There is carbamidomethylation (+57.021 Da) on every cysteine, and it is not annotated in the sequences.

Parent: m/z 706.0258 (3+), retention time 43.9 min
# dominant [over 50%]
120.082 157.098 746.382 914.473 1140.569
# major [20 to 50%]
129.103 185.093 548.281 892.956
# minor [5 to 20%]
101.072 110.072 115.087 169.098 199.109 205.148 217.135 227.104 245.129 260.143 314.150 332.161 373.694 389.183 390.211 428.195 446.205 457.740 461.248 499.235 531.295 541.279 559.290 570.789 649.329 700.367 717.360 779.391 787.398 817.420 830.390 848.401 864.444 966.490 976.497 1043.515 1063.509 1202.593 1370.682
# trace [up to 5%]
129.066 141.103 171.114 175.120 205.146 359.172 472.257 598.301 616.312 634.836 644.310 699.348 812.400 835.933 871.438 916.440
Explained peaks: 101.072 int(AG-CO), 120.082 immonium F, 129.066 int(AG), 141.103 int(PA-CO), 157.098 a_2, 169.098 int(PA), 171.114 int(GL), 175.120 y_1, 185.093 b_2, 199.109 int(PT), 217.135 int(PF-CO), 227.104 int(PE), 245.129 int(PF), 260.143 int(MK), 314.150 b_3-H2O, 332.161 b_3, 359.172 int(PFGG), 373.694 y_8(2+), 389.183 b_4, 390.211 y_4, 428.195 b_5-H2O, 446.205 b_5, 457.740 y_10(2+), 461.248 y_5, 472.257 int(PFGGL), 531.295 a_6, 541.279 b_6-H2O, 548.281 y_6, 559.290 b_6, 570.789 y_12(2+), 598.301 b_7-H2O, 616.312 b_7, 634.836 y_13(2+), 649.329 y_7, 699.348 b_8-H2O, 717.360 b_8, 746.382 y_8, 779.391 y_16(2+), 817.420 y_9, 830.390 b_9-H2O, 835.933 y_17(2+), 848.401 b_9, 864.444 y_18(2+), 892.956 y_19(2+), 914.473 y_10, 966.490 y_20(2+), 976.497 b_10, 1043.515 y_11, 1140.569 y_12, 1202.593 b_12, 1370.682 b_14
Candidate sequences: {"SPFGGLGTMKPEPAPTSAGASR": "confident"}
Modified residues: none; Molecular formula: C91H146N26O30S; Calculated mass: 2115.0419 Da; Precursor mass error: +6.5 ppm; Share of listed intensity explained: 87%; Precursor neutral mass: 2115.056 Da; Residues whose order the peaks leave open: S1-P2, G19-S21

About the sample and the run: Sample organism: Homo sapiens. Recorded for this sample: strain: U2OS; material: cells; method: Q Exactive HF; fraction: F3. Proteins were proteolysed with trypsin. MS2 fragmentation method: HCD.